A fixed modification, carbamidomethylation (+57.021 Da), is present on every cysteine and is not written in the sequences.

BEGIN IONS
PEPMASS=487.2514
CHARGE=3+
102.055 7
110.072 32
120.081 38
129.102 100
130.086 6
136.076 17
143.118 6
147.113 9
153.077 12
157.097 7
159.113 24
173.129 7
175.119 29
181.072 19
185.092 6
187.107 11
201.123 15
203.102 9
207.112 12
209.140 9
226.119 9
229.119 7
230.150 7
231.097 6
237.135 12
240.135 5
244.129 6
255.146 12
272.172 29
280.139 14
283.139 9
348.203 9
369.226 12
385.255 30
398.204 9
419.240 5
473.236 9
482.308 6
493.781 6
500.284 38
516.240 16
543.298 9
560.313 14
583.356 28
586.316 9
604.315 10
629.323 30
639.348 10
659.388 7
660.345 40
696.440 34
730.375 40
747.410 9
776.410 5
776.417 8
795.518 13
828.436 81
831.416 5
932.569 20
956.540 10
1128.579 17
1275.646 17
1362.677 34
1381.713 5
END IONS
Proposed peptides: not identified
Precursor neutral mass: 1458.732 Da

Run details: Sampled organism(s): Nematostella vectensis. Cleavage enzyme: trypsin. Acquired on Q Exactive. Fragment peaks have been charge-reduced to 1+ wherever their charge could be determined.